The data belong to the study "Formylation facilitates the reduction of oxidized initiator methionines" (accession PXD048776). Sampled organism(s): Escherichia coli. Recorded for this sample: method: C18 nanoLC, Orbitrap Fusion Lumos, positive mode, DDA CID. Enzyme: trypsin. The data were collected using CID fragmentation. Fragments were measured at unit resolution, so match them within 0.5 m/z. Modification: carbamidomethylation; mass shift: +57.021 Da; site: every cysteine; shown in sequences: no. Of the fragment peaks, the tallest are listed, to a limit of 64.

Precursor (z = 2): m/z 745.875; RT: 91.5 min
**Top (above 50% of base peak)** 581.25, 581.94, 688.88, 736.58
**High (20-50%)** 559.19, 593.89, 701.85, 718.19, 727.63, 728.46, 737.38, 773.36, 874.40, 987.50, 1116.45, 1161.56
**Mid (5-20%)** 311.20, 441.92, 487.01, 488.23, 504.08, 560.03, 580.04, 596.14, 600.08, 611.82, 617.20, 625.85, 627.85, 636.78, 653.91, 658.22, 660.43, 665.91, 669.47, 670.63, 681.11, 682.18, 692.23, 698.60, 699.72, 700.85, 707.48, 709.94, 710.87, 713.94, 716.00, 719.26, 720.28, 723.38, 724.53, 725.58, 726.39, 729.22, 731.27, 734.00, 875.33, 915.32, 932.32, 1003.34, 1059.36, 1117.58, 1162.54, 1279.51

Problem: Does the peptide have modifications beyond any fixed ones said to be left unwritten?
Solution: Yes. Reportable: dioxidation on M3.

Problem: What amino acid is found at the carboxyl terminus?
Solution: Lysine, written K.

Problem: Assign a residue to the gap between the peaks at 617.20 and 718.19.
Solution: Gap of 100.99 observed, consistent with residue mass 101.05 for threonine (T).

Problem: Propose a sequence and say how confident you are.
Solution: NPM(diox)ELTDVADLLK (probable, 90%)

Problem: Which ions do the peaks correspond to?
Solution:
688.88: y12++
736.58: precursor-H2O++
874.40: y8
987.50: y9
773.36: y7
1116.45: y10
559.19: y5
718.19: b6
488.23: y4
617.20: b5
658.22: y6
875.33: y8 13C
504.08: b4
600.08: b5-NH3
1003.34: b9
932.32: b8
719.26: b6 13C
1279.51: y11
560.03: y5 13C
1117.58: y10 13C
915.32: b8-NH3
487.01: b4-NH3

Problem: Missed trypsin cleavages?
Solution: None.